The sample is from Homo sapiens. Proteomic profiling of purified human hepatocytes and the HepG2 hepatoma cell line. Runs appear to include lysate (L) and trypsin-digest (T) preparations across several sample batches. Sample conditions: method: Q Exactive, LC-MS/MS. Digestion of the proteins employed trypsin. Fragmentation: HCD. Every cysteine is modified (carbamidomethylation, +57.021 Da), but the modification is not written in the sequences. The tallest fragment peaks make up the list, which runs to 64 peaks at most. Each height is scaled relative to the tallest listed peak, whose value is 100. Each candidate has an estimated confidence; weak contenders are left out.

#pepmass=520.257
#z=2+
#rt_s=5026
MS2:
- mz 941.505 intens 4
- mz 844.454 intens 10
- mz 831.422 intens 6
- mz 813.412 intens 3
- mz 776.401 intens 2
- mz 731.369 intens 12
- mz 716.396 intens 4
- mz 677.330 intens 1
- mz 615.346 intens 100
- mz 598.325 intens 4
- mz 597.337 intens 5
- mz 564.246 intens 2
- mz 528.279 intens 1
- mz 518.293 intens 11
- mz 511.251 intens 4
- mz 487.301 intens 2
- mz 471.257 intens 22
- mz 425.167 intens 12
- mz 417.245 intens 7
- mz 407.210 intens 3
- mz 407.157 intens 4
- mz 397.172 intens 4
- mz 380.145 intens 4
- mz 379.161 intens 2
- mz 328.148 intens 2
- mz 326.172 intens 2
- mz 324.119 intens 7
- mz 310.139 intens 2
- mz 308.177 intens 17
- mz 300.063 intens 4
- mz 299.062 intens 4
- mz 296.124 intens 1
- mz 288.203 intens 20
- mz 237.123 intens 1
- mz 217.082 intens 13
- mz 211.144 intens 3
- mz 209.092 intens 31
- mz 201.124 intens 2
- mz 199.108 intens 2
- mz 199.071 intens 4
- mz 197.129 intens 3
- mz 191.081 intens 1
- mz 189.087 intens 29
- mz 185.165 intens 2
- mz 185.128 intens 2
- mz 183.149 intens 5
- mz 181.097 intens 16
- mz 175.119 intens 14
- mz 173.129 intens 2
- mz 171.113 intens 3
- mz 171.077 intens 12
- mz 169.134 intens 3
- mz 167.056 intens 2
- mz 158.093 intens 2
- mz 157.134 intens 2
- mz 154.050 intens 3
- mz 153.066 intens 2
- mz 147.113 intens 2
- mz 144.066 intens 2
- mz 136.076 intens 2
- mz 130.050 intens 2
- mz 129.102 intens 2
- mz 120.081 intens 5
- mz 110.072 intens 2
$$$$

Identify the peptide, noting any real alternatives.
[Gln->pyro-Glu]-QPDTPTELR
Conf.: confident, 99%

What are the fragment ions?
175.119 y1, 288.203 y2, 417.245 y3, 518.293 y4, 615.346 y5, 308.177 y5(2+), 716.396 y6, 831.422 y7, 209.092 b2, 324.119 b3, 425.167 b4, 158.093 y1-17, 597.337 y5-18, 598.325 y5-17, 813.412 y7-18, 407.210 y7-18(2+), 191.081 b2-18, 407.157 b4-18, 181.097 a2, 296.124 a3, 397.172 a4, 511.251 parent-18(2+), 171.113 internal TP-28, 189.087 internal DT-28, 199.071 internal DT-18, 199.108 internal TP, 217.082 internal DT, 310.139 internal PTE-18, 328.148 internal PTE

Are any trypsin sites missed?
None present.

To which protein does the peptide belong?
Maleylacetoacetate isomerase (GSTZ1, O43708), residues 207 to 215.

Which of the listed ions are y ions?
y1, y2, y3, y4, y5, y6 and y7.

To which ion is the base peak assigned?
The m/z 615.346 peak is y5, meaning the last 5 residues (PTELR), charge 1+.